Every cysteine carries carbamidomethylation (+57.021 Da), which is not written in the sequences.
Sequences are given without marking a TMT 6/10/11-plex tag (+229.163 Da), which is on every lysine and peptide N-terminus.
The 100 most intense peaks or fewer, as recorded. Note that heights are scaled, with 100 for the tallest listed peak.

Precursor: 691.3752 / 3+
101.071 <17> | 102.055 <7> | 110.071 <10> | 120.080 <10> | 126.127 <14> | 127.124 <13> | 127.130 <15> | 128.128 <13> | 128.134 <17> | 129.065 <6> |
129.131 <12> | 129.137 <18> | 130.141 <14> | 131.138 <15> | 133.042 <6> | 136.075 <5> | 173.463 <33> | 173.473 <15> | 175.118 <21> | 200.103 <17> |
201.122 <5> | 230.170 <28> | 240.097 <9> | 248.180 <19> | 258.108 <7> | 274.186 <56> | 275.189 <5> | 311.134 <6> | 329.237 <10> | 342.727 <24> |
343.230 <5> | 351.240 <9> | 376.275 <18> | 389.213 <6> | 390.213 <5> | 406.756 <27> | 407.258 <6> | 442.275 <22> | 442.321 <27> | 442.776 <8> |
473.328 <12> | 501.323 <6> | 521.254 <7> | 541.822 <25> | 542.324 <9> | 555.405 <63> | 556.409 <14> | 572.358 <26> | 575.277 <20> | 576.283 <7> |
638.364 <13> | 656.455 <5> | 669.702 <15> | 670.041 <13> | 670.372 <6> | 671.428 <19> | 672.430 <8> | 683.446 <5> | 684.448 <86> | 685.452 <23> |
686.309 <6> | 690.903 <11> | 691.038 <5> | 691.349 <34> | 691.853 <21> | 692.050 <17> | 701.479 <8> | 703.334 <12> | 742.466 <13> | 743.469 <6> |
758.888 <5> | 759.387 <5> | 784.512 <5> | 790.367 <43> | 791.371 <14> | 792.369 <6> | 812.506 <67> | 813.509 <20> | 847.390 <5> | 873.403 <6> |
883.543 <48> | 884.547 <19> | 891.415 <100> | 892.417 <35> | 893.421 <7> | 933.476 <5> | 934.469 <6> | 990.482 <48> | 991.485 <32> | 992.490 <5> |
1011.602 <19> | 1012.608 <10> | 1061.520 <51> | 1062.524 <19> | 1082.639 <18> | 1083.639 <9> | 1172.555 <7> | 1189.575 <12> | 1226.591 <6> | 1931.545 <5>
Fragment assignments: 175.118: y1 +R, 274.186: y2 +V, 389.213: y3 +D, 575.277: y5 +GE, 703.334: y6 +Q, 790.367: y7 +S, 891.415: y8 +T, 990.482: y9 +V, 1061.520: y10 +A, 1189.575: y11 +Q, 329.237: b1 +V, 442.321: b2 +L, 555.405: b3 +L, 684.448: b4 +E, 812.506: b5 +Q, 883.543: b6 +A, 1011.602: b7 +Q, 1082.639: b8 +A, 686.309: y6-NH3, 873.403: y8-H2O, 1172.555: y11-NH3, 656.455: a4, 784.512: a5, 200.103: int. QA, 201.122: int. VT, 240.097: int. EQ-H2O, 258.108: int. EQ, 101.071: Q immonium, 102.055: E immonium, 230.170: intact tag, 126.127: reporter ion, 127.124: reporter ion, 127.130: reporter ion, 128.128: reporter ion, 128.134: reporter ion, 129.131: reporter ion, 129.137: reporter ion, 130.141: reporter ion, 131.138: reporter ion, 275.189: y2 M+1, 556.409: b3 M+1, 576.283: y5 M+1, 685.452: b4 M+1, 791.371: y7 M+1, 792.369: y7 M+2, 813.509: b5 M+1, 884.547: b6 M+1, 892.417: y8 M+1, 893.421: y8 M+2, 991.485: y9 M+1, 992.490: y9 M+2, 1012.608: b7 M+1, 1062.524: y10 M+1, 1083.639: b8 M+1
Suggested sequence: VLLEQAQAVTSQGEDVR
Confidence in the match: near certain, 99%
Other possibilities: n/a
Elemental formula: C85[13C]4H151N24[15N]O31 | Monoisotopic mass: 2071.1112 Da | Precursor error: -3.6 ppm | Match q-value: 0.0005 | From protein: Endosomal peripheral membrane protein (CTHT_0041720, G0SAB9) | Position in protein: 877-893 | Species: Chaetomium thermophilum | Neutral mass: 2071.104 Da | Order not shown by the fragments: G13-E14

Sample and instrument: In terms of species, the sample is from Thermochaetoides thermophila. The protease used was trypsin. The mass spectrometer used was Q Exactive Plus, with HCD as the fragmentation method.